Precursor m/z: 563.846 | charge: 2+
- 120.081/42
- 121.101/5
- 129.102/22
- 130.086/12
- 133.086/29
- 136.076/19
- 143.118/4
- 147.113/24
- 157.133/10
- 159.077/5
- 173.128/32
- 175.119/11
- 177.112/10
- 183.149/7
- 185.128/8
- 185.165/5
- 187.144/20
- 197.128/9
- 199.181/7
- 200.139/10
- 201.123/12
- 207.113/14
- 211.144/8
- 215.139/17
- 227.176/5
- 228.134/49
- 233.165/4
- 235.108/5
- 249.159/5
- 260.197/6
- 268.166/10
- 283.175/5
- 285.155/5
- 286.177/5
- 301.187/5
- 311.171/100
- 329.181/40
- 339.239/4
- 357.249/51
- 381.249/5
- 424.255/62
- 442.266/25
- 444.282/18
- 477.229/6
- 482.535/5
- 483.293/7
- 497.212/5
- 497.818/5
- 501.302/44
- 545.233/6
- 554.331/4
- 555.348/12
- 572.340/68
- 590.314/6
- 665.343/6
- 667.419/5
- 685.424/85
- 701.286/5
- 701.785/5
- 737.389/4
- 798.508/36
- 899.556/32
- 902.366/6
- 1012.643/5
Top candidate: [Carbamyl]-ALTLIAGSPLK
P(correct): 90%
Bond coverage: 10 of 10
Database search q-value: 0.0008
Source protein: Cullin-associated NEDD8-dissociated protein 1 (CAND1, Q86VP6)
Residues: 631-641
Organism: Homo sapiens
Neutral mass: 1125.677 Da
Peaks accounted for:
  129.102 y(1)-H2O
  130.086 y(1)-NH3
  147.113 y(1)
  157.133 int(IA-CO)
  183.149 int(PL-CO)
  185.128 int(IA)
  187.144 int(LT-CO)
  197.128 int(LT-H2O)
  199.181 int(LI-CO)
  200.139 a(2)
  211.144 int(PL)
  215.139 int(LT)
  227.176 int(LI)
  228.134 b(2)
  260.197 y(2)
  301.187 a(3)
  311.171 b(3)-H2O
  329.181 b(3)
  339.239 y(3)-H2O
  357.249 y(3)
  424.255 b(4)-H2O
  442.266 b(4)
  444.282 y(4)
  483.293 y(5)-H2O
  497.818 y(10)-H2O²⁺
  501.302 y(5)
  554.331 y(6)-H2O
  555.348 b(5)
  572.340 y(6)
  667.419 y(7)-H2O
  685.424 y(7)
  798.508 y(8)
  899.556 y(9)
  1012.643 y(10)

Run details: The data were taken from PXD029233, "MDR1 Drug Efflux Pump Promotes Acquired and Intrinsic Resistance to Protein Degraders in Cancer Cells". organism=Homo sapiens. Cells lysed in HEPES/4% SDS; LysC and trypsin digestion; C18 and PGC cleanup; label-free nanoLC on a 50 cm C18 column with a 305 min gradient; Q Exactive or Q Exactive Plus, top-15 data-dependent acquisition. Experimental condition: strain: SUM159; material: cancer cells; resistance: MZ1-resistant; extract: total proteome. Cleaved with trypsin. Peptide fragmentation: HCD.